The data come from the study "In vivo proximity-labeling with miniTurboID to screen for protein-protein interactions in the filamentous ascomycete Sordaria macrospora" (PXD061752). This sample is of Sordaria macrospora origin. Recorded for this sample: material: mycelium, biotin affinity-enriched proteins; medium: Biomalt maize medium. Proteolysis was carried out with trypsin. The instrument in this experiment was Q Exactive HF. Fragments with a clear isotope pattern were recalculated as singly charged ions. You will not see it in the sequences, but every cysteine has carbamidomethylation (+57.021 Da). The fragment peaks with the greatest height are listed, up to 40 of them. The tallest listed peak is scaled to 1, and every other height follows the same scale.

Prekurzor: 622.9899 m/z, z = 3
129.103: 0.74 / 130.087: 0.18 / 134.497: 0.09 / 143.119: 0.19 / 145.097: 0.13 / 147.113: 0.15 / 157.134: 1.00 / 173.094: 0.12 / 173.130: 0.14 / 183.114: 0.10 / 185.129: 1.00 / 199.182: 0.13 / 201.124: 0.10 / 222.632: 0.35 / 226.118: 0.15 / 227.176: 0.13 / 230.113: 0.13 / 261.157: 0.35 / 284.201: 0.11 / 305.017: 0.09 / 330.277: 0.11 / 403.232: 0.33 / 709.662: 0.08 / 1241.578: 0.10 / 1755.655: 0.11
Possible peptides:
  LAVTAGIGSDHVDLDAANK: 0.90
Chemical formula: C79H131N23O29
Explained intensity: 77%
Bond coverage: 6 of 18
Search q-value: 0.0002
Measured neutral mass: 1865.948 Da
Fragment matches:
129.103: 0.74 "y1-H2O" / 130.087: 0.18 "y1-NH3" / 134.497: 0.09 "unknown" / 143.119: 0.19 "unknown" / 145.097: 0.13 "int TA-CO" / 147.113: 0.15 "y1" / 157.134: 1.00 "a2" / 173.094: 0.12 "int TA" / 173.130: 0.14 "int VT-CO" / 183.114: 0.10 "int VT-H2O" / 185.129: 1.00 "b2" / 199.182: 0.13 "unknown" / 201.124: 0.10 "int VT" / 222.632: 0.35 "unknown" / 226.118: 0.15 "unknown" / 227.176: 0.13 "unknown" / 230.113: 0.13 "int TAG" / 261.157: 0.35 "y2" / 284.201: 0.11 "b3" / 305.017: 0.09 "unknown" / 330.277: 0.11 "unknown" / 403.232: 0.33 "y4" / 709.662: 0.08 "unknown" / 1241.578: 0.10 "y12" / 1755.655: 0.11 "unknown"